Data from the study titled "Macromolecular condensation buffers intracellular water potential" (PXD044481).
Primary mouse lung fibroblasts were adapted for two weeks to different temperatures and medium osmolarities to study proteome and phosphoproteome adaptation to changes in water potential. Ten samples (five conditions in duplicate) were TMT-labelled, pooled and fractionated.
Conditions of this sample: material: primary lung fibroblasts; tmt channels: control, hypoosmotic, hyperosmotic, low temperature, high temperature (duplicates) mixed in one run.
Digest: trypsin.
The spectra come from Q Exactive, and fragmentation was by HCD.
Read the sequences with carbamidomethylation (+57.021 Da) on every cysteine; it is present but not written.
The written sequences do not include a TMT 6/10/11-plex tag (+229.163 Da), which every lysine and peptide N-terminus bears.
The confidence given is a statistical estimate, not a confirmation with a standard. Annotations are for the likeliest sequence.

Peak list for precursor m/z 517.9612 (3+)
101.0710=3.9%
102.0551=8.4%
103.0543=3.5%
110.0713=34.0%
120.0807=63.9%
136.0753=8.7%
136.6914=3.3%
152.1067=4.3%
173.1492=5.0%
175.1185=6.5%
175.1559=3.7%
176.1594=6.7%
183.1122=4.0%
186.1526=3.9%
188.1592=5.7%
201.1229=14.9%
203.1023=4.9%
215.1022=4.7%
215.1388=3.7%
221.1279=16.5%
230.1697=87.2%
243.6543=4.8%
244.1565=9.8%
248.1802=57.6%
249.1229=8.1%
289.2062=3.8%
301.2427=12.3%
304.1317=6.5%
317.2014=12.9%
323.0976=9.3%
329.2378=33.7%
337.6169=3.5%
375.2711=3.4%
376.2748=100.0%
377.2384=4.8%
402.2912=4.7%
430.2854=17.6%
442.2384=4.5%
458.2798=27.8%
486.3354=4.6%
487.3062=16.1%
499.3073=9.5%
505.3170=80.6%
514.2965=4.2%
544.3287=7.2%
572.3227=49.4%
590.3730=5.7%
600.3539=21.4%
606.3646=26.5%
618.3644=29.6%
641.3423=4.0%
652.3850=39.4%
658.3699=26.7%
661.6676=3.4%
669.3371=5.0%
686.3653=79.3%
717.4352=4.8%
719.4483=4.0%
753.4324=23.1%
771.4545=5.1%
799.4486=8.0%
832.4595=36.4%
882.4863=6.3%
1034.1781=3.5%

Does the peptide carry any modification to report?
Negative.

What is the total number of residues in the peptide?
Residue count: 9.

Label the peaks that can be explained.
y1 376.2748, y2 505.3170, y3 652.3850, y4 753.4324, b1 329.2378, b2 458.2798, b3 572.3227, b4 686.3653, b5 799.4486, y2-H2O 487.3062, y2-H2O 2+ 244.1565, b4-NH3 669.3371, b6-H2O 882.4863, a1 301.2427, a2 430.2854, a3 544.3287, a4 658.3699, a5 771.4545, int(LT) 215.1388, int(TF-CO) 221.1279, int(TF) 249.1229, immonium E 102.0551, immonium F 120.0807, cleaved tag 230.1697

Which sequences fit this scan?
1. VENNLTFEK - 0.99

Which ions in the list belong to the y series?
y1, y2, y3 and y4.

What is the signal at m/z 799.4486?
Peak m/z 799.4486 -> b5: the first 5 residues (VENNL), charge 1+.